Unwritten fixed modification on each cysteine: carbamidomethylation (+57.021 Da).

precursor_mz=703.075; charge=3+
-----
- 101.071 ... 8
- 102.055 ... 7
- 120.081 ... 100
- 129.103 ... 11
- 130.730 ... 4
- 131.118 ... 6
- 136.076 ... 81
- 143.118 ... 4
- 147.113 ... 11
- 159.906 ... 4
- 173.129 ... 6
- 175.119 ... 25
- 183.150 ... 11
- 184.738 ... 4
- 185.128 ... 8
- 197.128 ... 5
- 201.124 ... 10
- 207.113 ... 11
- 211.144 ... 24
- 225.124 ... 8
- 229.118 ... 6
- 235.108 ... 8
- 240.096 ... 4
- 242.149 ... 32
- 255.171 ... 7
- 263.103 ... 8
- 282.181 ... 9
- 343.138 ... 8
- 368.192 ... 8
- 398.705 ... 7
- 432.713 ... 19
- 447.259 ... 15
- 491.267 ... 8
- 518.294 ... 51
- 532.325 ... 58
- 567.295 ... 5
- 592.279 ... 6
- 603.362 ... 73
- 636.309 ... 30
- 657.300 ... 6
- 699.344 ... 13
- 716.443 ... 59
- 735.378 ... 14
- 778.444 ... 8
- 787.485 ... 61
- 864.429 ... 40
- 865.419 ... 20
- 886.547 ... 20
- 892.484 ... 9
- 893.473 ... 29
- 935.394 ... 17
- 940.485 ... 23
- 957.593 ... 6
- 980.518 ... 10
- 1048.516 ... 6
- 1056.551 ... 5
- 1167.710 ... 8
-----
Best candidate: IQPIICSGAPLAVALAPFIR 0.90
Theoretical neutral mass: 2106.2024 Da; Cleavages seen: 9 of 19; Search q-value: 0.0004; Protein match: Glyceraldehyde-3-phosphate dehydrogenase, putative (Tb09.211.1370, Q38E18)
Identified fragments:
101.071: imm. Q
120.081: imm. F
175.119: y(1)
183.150: internal-PI-CO
185.128: internal-LA
211.144: internal-PI
225.124: b(2)-NH3
242.149: b(2)
282.181: internal-APL
532.325: y(4)
603.362: y(5)
716.443: y(6)
787.485: y(7)
886.547: y(8)
940.485: b(9)
957.593: y(9)
1167.710: y(11)

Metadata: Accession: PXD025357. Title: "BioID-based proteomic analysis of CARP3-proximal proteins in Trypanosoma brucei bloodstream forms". organism=Trypanosoma brucei. Recorded for this sample: material: cells; time: bloodstream form. Proteins were cut into peptides with trypsin. The spectra were recorded on Q Exactive. Note that fragments of known charge are reported as if singly charged.